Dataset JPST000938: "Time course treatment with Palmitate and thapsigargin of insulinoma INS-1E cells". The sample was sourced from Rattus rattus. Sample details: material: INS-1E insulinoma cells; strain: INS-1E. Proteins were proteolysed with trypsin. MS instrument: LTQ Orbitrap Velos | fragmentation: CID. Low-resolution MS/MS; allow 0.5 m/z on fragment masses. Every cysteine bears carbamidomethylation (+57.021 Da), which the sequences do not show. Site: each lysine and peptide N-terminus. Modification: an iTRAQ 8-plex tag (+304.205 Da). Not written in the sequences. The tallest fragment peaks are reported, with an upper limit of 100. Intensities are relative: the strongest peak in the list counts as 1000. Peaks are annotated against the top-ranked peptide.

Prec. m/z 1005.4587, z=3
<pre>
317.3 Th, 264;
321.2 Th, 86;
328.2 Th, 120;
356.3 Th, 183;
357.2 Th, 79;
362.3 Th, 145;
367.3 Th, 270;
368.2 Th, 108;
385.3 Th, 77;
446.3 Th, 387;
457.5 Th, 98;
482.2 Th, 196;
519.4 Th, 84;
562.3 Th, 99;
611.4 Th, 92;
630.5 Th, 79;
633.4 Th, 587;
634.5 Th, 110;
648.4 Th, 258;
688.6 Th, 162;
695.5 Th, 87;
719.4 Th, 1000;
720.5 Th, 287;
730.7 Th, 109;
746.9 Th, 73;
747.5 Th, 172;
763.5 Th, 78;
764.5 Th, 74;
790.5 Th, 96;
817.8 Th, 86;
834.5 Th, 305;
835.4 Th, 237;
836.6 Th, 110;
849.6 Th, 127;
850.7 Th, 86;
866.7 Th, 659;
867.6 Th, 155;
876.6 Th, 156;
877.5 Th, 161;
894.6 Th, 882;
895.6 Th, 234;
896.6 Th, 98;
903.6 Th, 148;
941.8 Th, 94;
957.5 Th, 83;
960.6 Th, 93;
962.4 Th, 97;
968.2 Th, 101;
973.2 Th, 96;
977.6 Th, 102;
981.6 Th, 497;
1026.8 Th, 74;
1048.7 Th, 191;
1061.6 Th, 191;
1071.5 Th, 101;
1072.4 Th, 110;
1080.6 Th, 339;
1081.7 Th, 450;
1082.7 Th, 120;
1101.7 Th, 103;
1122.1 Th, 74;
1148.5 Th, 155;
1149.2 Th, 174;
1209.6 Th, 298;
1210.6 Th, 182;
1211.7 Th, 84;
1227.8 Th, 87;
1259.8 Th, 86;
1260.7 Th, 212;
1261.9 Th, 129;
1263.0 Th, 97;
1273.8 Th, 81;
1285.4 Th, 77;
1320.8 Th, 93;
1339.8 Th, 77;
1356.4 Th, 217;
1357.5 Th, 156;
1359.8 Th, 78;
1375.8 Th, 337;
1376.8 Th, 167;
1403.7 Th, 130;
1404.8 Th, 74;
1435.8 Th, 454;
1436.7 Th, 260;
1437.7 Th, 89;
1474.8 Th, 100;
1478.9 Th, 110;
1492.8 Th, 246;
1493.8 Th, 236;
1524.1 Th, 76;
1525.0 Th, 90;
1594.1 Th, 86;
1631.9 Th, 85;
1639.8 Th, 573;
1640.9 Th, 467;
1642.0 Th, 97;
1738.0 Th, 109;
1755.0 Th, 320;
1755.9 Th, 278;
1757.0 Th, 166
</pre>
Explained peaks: 317.3: y(3) +AAR, 446.3: y(4) +E, 648.4: y(6) +SD, 719.4: y(7) +A, 834.5: y(8) +D, 981.6: y(9) +F, 1080.6: y(10) +V, 1209.6: y(11) +E, 1435.8: y(13) +PE, 1492.8: y(14) +G, 746.9: y(14)²⁺, 1639.8: y(15) +F, 1755.0: y(16) +D, 362.3: b(1) +G, 633.4: b(3) +RD, 747.5: b(4) +N, 894.6: b(5) +F, 1048.7: b(7) +PG, 1260.7: b(9) +PD, 1375.8: b(10) +D, 688.6: b(10)²⁺, 790.5: b(12)²⁺ +FG, 903.6: b(14)²⁺ +PE, 968.2: b(15)²⁺ +E, 1148.5: b(18)²⁺ +VFD, 1227.8: b(20)²⁺ +AS, 1285.4: b(21)²⁺ +D, 630.5: y(6)-H2O, 876.6: b(5)-H2O, 877.5: b(5)-NH3, 634.5: b(3) isotope, 720.5: y(7) isotope, 895.6: b(5) isotope, 1210.6: y(11) isotope, 1261.9: b(9) isotope, 1376.8: b(10) isotope, 1436.7: y(13) isotope, 1493.8: y(14) isotope, 1640.9: y(15) isotope, 1755.9: y(16) isotope
Putative peptide: GRDNFPGPDDFGPEEVFDASDEAAR - 0.99
Modified residues: only the fixed ones | Intensity explained: 60% | Bond coverage: 18 of 24 | Order not shown by the fragments: R2-D3, P6-G7, P8-D9, P13-E14, A23-R25